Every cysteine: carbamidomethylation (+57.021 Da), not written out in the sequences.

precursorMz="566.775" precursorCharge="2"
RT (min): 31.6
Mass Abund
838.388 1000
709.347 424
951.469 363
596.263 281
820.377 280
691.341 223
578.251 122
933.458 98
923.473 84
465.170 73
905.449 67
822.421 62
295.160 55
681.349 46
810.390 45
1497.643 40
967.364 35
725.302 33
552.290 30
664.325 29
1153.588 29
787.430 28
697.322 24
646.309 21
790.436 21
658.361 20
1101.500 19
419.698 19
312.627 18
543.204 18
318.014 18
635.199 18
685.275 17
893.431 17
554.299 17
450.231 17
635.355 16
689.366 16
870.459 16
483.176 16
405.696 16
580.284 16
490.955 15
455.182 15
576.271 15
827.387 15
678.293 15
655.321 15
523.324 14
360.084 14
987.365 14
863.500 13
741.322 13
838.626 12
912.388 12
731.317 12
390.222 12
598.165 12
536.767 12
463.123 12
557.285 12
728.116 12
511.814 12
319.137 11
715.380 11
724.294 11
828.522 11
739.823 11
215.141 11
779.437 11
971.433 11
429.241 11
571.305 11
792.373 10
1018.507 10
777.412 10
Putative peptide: ESEHLLELY
Assignment confidence: confident, 99%
Other contenders: nothing close
Elemental formula: C51H77N11O18
Calculated mass: 1131.5448 Da
Explained intensity: 75%
Cleavages seen: 6 of 8
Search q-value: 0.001
Source protein: Putative transcription factor kapC (PDIGIT_LOCUS13564, A0A9W4UP82)
Protein positions: 135-143
Order not fixed by the main ion series: E1-E3
Fragment assignments: [(295.160, "y(2)+"), (419.698, "b(7)++"), (455.182, "a(4)+"), (465.170, "b(4)-H2O+"), (483.176, "b(4)+"), (578.251, "b(5)-H2O+"), (596.263, "b(5)+"), (681.349, "a(6)+"), (691.341, "b(6)-H2O+"), (709.347, "b(6)+"), (787.430, "y(6)+"), (810.390, "a(7)+"), (820.377, "b(7)-H2O+"), (838.388, "b(7)+"), (923.473, "a(8)+"), (933.458, "b(8)-H2O+"), (951.469, "b(8)+")]

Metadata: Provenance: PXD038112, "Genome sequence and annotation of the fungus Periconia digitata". The material is from Periconia digitata. Sample details: strain: Y3 (CNCM I-4278); material: mycelium. Digested with trypsin. Spectra from timsTOF Pro.